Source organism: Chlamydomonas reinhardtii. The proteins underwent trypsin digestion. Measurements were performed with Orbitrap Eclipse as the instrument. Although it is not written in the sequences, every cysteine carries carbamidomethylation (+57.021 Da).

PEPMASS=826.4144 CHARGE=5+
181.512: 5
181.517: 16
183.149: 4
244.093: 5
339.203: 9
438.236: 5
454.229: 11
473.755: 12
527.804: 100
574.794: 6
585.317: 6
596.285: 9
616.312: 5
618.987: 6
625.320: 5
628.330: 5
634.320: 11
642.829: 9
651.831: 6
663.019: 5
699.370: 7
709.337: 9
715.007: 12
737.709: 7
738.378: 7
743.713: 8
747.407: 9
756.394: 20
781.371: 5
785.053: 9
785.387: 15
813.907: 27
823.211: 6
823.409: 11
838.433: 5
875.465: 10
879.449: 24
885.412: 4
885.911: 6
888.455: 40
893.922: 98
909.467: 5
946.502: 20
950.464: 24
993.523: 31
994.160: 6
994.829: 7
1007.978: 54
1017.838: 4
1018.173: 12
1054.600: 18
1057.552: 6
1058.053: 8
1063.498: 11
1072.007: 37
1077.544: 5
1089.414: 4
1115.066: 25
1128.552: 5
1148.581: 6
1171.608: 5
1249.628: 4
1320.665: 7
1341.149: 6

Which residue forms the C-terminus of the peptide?
Arginine, R.

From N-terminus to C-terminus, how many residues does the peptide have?
The peptide has 37 residues.

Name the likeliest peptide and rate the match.
KMTTTALQAMATAKPETPIQDICDNLDDPRDVEIVAR - 0.99

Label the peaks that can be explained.
244.093 -> internal QD, 339.203 -> internal PIQ, 438.236 -> b8^2, 454.229 -> internal PIQD, 473.755 -> b9^2, 527.804 -> y9^2, 574.794 -> b11^2, 585.317 -> y10^2, 596.285 -> y15^3, 616.312 -> b6-H2O, 625.320 -> b12^2, 634.320 -> b6, 642.829 -> y11^2, 651.831 -> b13-H2O^2, 699.370 -> y12^2, 715.007 -> y18^3, 743.713 -> b21^3, 747.407 -> b7, 756.394 -> y13^2, 785.053 -> y20^3, 785.387 -> y20^3 M+1, 813.907 -> y14^2, 875.465 -> b8, 879.449 -> b17-H2O^2, 885.412 -> y15-NH3^2, 885.911 -> y15-NH3^2 M+1, 888.455 -> b17^2, 893.922 -> y15^2, 946.502 -> b9, 950.464 -> y16^2, 993.523 -> b19^2, 994.160 -> y26^3, 1007.978 -> y17^2, 1017.838 -> y27^3, 1018.173 -> y27^3 M+1, 1054.600 -> y9, 1057.552 -> b20^2, 1058.053 -> b20^2 M+1, 1063.498 -> y18-NH3^2, 1072.007 -> y18^2, 1077.544 -> b10, 1115.066 -> b21^2, 1128.552 -> y19^2, 1148.581 -> b11, 1171.608 -> b22^2, 1249.628 -> b12, 1320.665 -> b13

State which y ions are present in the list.
y9, y10, y11, y12, y13, y14, y15, y16, y17, y18, y19, y20, y26 and y27.

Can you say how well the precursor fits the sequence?
The theoretical m/z is 826.4140, which gives an error of +0.5 ppm.

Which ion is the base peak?
At m/z 527.804 the ion is y9^2, which denotes the last 9 residues (PRDVEIVAR), charge 2+.